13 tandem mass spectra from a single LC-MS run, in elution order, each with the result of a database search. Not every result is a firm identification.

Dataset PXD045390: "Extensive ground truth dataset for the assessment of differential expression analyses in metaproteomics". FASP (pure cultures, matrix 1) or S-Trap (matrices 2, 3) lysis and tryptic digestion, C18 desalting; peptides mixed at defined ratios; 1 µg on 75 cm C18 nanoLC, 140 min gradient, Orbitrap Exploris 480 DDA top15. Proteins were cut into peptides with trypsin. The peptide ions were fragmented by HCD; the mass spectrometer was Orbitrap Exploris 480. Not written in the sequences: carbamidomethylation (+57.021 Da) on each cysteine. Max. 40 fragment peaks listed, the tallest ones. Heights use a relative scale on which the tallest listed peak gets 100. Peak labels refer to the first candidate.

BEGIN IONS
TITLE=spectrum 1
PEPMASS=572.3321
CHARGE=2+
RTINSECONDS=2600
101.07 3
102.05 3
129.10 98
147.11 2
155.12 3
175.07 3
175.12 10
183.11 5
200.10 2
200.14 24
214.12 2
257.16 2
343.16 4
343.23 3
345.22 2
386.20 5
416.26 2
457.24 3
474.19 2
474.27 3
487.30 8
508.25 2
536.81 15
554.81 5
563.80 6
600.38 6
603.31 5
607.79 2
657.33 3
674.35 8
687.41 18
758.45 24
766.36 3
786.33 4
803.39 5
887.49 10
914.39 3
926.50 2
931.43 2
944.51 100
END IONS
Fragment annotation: {"y1": 175.12, "y3": 416.26, "y4": 487.30, "y5": 600.38, "y6": 687.41, "y7": 758.45, "y8": 887.49, "y9": 944.51, "y10(2+)": 536.81, "b2": 200.14, "b3": 257.16, "b4": 386.20, "b5": 457.24, "y9-H2O": 926.50, "b2-NH3": 183.11, "internal-AQ": 200.10, "imm(Q)": 101.07, "imm(E)": 102.05}
Candidate peptides: {"AKGEASLAQLR": 0.90}
Modified residues: none; Order not fixed by the main ion series: Q9-L10
Probably co-isolated: DSDRPSQQEAEEAVR (3+, m/z 572.93): y3 345.22, b4 474.19, y4 474.27, y5 603.31, y6 674.35, b7 786.33, y7 803.39, b8 914.39

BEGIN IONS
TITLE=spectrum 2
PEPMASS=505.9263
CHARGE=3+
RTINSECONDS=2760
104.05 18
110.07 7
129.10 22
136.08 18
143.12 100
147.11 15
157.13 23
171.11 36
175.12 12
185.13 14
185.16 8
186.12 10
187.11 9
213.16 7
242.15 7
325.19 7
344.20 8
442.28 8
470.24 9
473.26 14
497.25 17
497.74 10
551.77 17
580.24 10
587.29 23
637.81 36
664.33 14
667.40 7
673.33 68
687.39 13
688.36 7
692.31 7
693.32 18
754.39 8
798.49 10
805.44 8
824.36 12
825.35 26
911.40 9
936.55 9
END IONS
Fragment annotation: {"y1": 175.12, "y6": 687.39, "y6(2+)": 344.20, "y8(2+)": 470.24, "y9(2+)": 551.77, "y10(2+)": 587.29, "y11(2+)": 637.81, "y12(2+)": 673.33, "b2": 171.11, "b3": 242.15, "y12-H2O(2+)": 664.33, "b4-H2O": 325.19, "a2": 143.12, "internal-IA-CO": 157.13, "internal-IA": 185.13, "imm(H)": 110.07, "imm(Y)": 136.08}
Candidate peptides: {"GIATAYHDGADRLR": 0.99}
Modified residues: none; Order not fixed by the main ion series: G1-I2, H7-D8, G9-L13

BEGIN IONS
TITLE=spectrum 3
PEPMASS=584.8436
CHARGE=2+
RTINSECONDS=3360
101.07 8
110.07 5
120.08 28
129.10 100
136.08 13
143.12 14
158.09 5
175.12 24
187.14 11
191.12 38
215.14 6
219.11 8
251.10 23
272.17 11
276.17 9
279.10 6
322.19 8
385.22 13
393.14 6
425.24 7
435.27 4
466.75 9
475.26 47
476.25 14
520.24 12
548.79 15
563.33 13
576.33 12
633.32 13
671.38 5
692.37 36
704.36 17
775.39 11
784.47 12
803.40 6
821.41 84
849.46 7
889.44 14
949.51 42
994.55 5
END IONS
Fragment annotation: {"y1": 175.12, "y7": 671.38, "y8": 784.47, "b3": 385.22, "b10": 994.55, "y1-NH3": 158.09, "precursor-NH3(2+)": 576.33}
Candidate peptides: {"RLDIPAGTAVR": 0.90}
Modified residues: none; Order not fixed by the main ion series: R1-D3, P5-V10
Probably co-isolated: AFKEEQIFR (2+, m/z 584.31): b2 219.11, y2 322.19, y3 435.27, y4 563.33, y5 692.37, y6 821.41, y7 949.51

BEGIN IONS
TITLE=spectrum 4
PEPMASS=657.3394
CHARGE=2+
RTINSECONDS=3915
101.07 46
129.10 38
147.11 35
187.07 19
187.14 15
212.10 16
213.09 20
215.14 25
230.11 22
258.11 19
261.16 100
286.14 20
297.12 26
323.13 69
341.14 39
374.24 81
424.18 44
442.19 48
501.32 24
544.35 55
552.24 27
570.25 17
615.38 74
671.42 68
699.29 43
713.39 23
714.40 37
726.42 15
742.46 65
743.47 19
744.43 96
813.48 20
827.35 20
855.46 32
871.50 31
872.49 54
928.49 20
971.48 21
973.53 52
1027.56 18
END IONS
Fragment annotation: {"y1": 147.11, "y2": 261.16, "y3": 374.24, "y5": 544.35, "y6": 615.38, "y7": 744.43, "y8": 872.49, "y9": 973.53, "b2": 213.09, "b3": 341.14, "b4": 442.19, "b5": 570.25, "b6": 699.29, "b8": 827.35, "y1-H2O": 129.10, "y7-H2O": 726.42, "y8-NH3": 855.46, "b3-H2O": 323.13, "b4-H2O": 424.18, "b5-H2O": 552.24, "internal-TQ-H2O": 212.10, "internal-TQ": 230.11, "internal-QE": 258.11, "imm(Q)": 101.07}
Candidate peptides: {"(pyro)-QTQTQEAGIINK": 0.99}
Modified residues: cyclisation to pyroglutamate on the N-terminus; Order not fixed by the main ion series: Q1-T2

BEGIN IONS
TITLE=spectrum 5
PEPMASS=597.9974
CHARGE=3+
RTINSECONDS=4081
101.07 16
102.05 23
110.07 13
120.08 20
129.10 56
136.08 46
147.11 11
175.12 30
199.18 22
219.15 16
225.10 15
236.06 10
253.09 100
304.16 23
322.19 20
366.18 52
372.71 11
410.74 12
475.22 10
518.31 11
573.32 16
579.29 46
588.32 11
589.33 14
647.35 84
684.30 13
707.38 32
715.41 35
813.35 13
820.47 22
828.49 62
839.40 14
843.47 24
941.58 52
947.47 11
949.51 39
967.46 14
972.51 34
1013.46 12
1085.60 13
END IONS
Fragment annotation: {"y1": 175.12, "y2": 322.19, "y4": 579.29, "y5": 707.38, "y6": 820.47, "y6(2+)": 410.74, "y7": 949.51, "y9(2+)": 573.32, "b4": 518.31, "b5": 647.35, "b6(2+)": 372.71, "b7": 843.47, "b8": 972.51, "b9": 1085.60, "b2-NH3(2+)": 120.08, "imm(Q)": 101.07, "imm(E)": 102.05, "imm(Y)": 136.08}
Candidate peptides: {"RVVYEPVELKQEFR": 0.99}
Modified residues: none; Order not fixed by the main ion series: R1-Y4, Q11-E12

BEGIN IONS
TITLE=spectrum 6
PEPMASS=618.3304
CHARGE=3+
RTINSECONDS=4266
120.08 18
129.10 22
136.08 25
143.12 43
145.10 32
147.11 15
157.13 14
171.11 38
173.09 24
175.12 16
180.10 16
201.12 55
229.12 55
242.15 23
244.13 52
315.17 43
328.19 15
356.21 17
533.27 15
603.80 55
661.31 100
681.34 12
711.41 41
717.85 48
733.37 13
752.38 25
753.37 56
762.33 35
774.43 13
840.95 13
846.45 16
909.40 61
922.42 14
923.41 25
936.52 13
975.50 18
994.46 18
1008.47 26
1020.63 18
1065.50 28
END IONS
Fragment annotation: {"y1": 175.12, "y7": 711.41, "y7(2+)": 356.21, "y10": 1020.63, "y17(2+)": 840.95, "b2": 173.09, "a2": 145.10}
Candidate peptides: {"TASDGGDTKPVLPALAPSR": 0.60}
Probably co-isolated: DIVFNDASAER (2+, m/z 618.80): b2 229.12, b3 328.19, y5 533.27, y7 762.33, y8 909.40, y9 1008.47

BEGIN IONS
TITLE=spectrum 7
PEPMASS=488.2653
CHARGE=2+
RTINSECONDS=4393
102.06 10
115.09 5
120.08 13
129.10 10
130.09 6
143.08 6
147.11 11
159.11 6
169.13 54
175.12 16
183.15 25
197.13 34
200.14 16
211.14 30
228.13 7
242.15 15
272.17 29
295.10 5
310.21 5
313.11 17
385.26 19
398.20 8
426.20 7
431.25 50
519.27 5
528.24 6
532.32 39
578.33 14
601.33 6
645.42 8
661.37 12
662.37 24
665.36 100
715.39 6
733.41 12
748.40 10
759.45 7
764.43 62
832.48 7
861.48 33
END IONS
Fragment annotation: {"y1": 175.12, "y2": 272.17, "y3": 385.26, "y4": 532.32, "y6": 759.45, "b3-H2O": 313.11, "b4-H2O": 426.20, "a1": 102.06, "imm(F)": 120.08}
Candidate peptides: {"ESNLFIPR": 0.99}
Modified residues: none; Order not fixed by the main ion series: E1-S2, N3-L4
Probably co-isolated: LPVSFGAGVK (2+, m/z 487.79): y1 147.11, b2 211.14, b3 310.21, y6 578.33, b6 601.33, y7 665.36, y8 764.43, y9 861.48

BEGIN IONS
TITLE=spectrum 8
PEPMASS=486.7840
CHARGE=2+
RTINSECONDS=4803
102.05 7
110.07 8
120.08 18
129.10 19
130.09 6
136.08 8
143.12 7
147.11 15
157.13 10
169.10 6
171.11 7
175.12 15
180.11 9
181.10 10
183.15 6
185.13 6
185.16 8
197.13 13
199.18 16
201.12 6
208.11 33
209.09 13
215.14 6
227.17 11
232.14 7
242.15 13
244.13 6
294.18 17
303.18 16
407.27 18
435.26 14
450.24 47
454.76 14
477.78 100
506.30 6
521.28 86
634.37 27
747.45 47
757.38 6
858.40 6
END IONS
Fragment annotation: {"y1": 175.12, "y2": 232.14, "y3": 303.18, "y4": 450.24, "y5": 521.28, "y6": 634.37, "y7": 747.45, "b2-H2O": 208.11, "b2-NH3": 209.09, "b4-NH3": 435.26, "b5-NH3": 506.30, "precursor-H2O(2+)": 477.78, "internal-LA-CO": 157.13, "internal-LA": 185.13, "internal-LL-CO": 199.18, "internal-LL": 227.17, "imm(F)": 120.08}
Candidate peptides: {"QPLLAFAGR": 0.99}
Modified residues: none; Order not fixed by the main ion series: Q1-P2

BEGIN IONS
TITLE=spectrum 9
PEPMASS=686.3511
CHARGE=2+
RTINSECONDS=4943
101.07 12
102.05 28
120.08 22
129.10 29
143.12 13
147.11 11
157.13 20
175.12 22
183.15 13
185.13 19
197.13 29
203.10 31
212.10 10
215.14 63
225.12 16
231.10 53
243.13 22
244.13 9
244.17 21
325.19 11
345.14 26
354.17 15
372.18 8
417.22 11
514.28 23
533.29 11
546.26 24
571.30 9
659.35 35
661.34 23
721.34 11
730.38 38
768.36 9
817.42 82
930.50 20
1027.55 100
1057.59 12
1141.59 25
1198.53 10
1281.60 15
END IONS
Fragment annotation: {"y1": 175.12, "y4": 417.22, "y5": 546.26, "y6": 659.35, "y7": 730.38, "y8": 817.42, "y9": 930.50, "y10": 1027.55, "y10(2+)": 514.28, "y11": 1141.59, "y11(2+)": 571.30, "b2": 231.10, "b3": 345.14, "a2": 203.10, "internal-AI-CO": 157.13, "internal-AI": 185.13, "internal-NP": 212.10, "internal-IE-CO": 215.14, "internal-IE-H2O": 225.12, "internal-IE": 243.13, "internal-NPL": 325.19, "imm(E)": 102.05}
Candidate peptides: {"TENPLSAIENGAR": 0.90}
Modified residues: none; Order not fixed by the main ion series: T1-E2, N10-A12

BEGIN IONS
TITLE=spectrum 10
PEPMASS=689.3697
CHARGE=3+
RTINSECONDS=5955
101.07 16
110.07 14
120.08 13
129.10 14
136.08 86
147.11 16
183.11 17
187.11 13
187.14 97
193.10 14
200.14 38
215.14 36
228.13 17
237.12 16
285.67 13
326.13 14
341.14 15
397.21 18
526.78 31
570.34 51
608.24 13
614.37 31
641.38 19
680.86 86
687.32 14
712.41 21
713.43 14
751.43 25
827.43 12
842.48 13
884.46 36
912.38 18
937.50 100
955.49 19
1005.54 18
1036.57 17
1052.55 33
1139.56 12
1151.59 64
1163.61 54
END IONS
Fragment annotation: {"y5": 570.34, "y5(2+)": 285.67, "y6": 641.38, "y7": 712.41, "y8": 827.43, "y9": 884.46, "y10": 955.49, "y11": 1052.55, "y11(2+)": 526.78, "a2": 215.14, "internal-PAGD": 341.14, "imm(Q)": 101.07}
Candidate peptides: {"ELAIQSLTASPAGDAAPQGIR": 0.90}
Modified residues: none; Order not fixed by the main ion series: E1-S10, P17-R21

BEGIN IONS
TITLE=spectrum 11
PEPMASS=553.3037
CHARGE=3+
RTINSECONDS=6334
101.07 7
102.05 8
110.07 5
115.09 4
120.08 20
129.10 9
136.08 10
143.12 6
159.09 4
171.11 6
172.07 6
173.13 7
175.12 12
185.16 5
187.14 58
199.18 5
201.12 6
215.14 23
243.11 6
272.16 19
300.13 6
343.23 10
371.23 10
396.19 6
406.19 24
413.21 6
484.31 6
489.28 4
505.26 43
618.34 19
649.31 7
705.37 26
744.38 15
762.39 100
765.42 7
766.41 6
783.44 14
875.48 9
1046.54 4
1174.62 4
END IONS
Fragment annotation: {"y1": 175.12, "y3": 406.19, "y4": 505.26, "y5": 618.34, "y6": 705.37, "y7": 762.39, "y8": 875.48, "y10": 1046.54, "y12": 1174.62, "b2": 215.14, "b3": 272.16, "b4": 371.23, "b5": 484.31, "b9": 783.44, "y7-H2O": 744.38, "b9-H2O": 765.42, "b9-NH3": 766.41, "a2": 187.14, "a4": 343.23, "internal-LG-CO": 143.12, "internal-LG": 171.11, "internal-GN": 172.07, "internal-SI-CO": 173.13, "internal-SI": 201.12, "internal-AGN": 243.11, "internal-GAGN": 300.13}
Candidate peptides: {"TLGVIGAGNIGSIVCAR": 0.99}
Modified residues: only the fixed ones; Order not fixed by the main ion series: T1-L2, G6-A7, G8-N9, C15-A16

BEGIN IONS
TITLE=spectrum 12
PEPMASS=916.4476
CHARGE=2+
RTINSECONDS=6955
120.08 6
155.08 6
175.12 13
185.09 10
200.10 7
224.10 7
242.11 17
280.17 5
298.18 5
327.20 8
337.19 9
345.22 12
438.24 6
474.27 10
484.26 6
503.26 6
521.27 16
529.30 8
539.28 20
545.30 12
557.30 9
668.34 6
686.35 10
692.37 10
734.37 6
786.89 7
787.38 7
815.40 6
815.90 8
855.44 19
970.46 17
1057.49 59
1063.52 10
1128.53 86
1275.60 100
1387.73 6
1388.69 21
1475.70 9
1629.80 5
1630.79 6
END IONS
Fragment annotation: {"y1": 175.12, "y3": 345.22, "y4": 474.27, "y5": 545.30, "y6": 692.37, "y7": 855.44, "y8": 970.46, "y9": 1057.49, "y10": 1128.53, "y11": 1275.60, "y12": 1388.69, "y13": 1475.70, "y14(2+)": 786.89, "y15": 1629.80, "y15(2+)": 815.40, "b6": 557.30, "b2-H2O": 185.09, "b3-H2O": 242.11, "b6-H2O": 539.28, "b7-H2O": 686.35, "a6": 529.30, "internal-GP": 155.08, "internal-PSL-H2O": 280.17, "internal-PSL": 298.18, "imm(F)": 120.08, "y15(2+) isotope": 815.90, "y15 isotope": 1630.79}
Candidate peptides: {"TTGPSLFASDYFAEAVR": 0.99}
Modified residues: none; Order not fixed by the main ion series: A15-V16

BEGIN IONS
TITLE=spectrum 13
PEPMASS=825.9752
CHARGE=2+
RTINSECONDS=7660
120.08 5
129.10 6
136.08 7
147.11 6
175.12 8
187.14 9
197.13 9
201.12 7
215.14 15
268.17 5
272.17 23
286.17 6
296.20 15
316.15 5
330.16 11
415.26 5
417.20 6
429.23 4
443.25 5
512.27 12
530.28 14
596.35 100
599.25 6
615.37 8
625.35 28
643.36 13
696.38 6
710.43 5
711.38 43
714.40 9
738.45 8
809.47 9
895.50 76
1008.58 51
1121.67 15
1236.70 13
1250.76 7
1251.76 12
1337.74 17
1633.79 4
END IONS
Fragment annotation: {"y1": 175.12, "y2": 272.17, "y5": 596.35, "y6": 711.38, "y8": 895.50, "y9": 1008.58, "y10": 1121.67, "y11": 1236.70, "y12": 1337.74, "b2": 215.14, "b4": 415.26, "b5": 530.28, "b6": 643.36, "b2-H2O": 197.13, "b3-H2O": 296.20, "b5-H2O": 512.27, "b6-H2O": 625.35, "b7-H2O": 738.45, "b8-H2O": 809.47, "a2": 187.14, "a6": 615.37, "internal-TV": 201.12, "internal-VTD": 316.15, "internal-TDL": 330.16, "internal-TVTD": 417.20, "internal-VTDL": 429.23, "internal-TDLL": 443.25}
Candidate peptides: {"LTVTDLLALDPLNPR": 0.99}
Modified residues: none; Order not fixed by the main ion series: L1-T2, A8-L9, P11-N13